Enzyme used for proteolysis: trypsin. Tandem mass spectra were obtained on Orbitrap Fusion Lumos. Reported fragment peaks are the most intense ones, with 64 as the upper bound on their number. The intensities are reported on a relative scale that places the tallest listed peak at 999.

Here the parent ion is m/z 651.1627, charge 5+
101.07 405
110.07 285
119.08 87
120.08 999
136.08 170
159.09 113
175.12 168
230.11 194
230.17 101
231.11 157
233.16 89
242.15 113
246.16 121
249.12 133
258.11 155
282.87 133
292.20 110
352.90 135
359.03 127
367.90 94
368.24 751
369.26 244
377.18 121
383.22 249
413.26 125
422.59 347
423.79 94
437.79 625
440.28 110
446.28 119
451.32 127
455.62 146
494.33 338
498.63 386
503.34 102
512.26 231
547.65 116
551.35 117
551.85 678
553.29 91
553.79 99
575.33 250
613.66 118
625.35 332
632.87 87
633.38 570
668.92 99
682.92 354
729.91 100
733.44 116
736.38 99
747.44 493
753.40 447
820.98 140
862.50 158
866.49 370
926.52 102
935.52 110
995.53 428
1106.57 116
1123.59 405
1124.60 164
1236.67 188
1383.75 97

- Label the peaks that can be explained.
  immonium F 120.08, b2²⁺ 437.79, y6 753.40, y8 995.53, immonium Q 101.07, y9 1123.59, y7 866.49, b3²⁺ 494.33, y5 625.35, immonium H 110.07, y3 383.22, b1²⁺ 369.26, y4 512.26, int(TQ) 230.11, y10 1236.67, immonium Y 136.08, y1 175.12, b9-NH3²⁺ 862.50, int(FT-H2O) 231.11, int(QE) 258.11, int(FT) 249.12, y2 246.16, int(NYV) 377.18, b4²⁺ 551.35, y9-NH3 1106.57, int(LQ) 242.15, b2³⁺ 292.20, b10-NH3²⁺ 926.52, y9-NH3²⁺ 553.79, y6-NH3 736.38, y11 1383.75, b4³⁺ 367.90, y9-H2O²⁺ 553.29

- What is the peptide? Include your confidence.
  (+304.21)-K(+304.21)HLNYVEFTQFLQELQLEHAR
Confidence in the match: very strong

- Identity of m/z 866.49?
  The ion y7 gives the peak at m/z 866.49; it corresponds to the last 7 residues (LQLEHAR), charge 1+.